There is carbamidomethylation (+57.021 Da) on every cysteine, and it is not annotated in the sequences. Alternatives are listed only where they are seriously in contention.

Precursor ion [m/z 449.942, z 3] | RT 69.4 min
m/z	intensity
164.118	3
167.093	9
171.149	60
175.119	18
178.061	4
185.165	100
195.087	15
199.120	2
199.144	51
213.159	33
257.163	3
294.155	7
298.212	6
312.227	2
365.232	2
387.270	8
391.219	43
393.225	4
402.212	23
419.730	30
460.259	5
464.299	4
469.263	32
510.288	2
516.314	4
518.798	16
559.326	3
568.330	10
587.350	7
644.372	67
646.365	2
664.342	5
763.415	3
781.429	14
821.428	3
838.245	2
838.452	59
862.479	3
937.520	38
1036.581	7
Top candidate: LVVVVGHGAELVR
Conf.: confident, 99%
Elemental formula: C61H106N18O16
Calculated mass: 1346.8034 Da
Backbone bonds with an ion: 10 of 12
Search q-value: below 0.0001
Fragment assignments:
164.118	3	?
167.093	9	int. GH-CO
171.149	60	int. VV-CO
175.119	18	y1
178.061	4	?
185.165	100	a2
195.087	15	int. GH
199.120	2	?
199.144	51	int. VV
213.159	33	b2
257.163	3	y2-NH3
294.155	7	int. VGH
298.212	6	int. VVV
312.227	2	b3
365.232	2	?
387.270	8	y3
391.219	43	y7(2+)
393.225	4	int. VVGH
402.212	23	?
419.730	30	y8(2+)
460.259	5	y9-H2O(2+)
464.299	4	?
469.263	32	y9(2+)
510.288	2	y10-NH3(2+)
516.314	4	y4
518.798	16	y10(2+)
559.326	3	y11-H2O(2+)
568.330	10	y11(2+)
587.350	7	y5
644.372	67	y6
646.365	2	?
664.342	5	?
763.415	3	y7-H2O
781.429	14	y7
821.428	3	y8-NH3
838.245	2	?
838.452	59	y8
862.479	3	?
937.520	38	y9
1036.581	7	y10

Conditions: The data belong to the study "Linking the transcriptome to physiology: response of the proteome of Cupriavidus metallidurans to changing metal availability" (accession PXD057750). Derived from Cupriavidus metallidurans CH34. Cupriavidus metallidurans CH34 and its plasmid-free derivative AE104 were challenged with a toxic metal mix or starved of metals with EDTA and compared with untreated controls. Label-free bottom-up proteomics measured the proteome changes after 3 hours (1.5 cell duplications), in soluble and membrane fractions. The sample: medium: Tris-buffered mineral salt medium with sodium gluconate. Proteins were cut into peptides with trypsin. Instrument used: Orbitrap Exploris 480. Fragmentation used: HCD.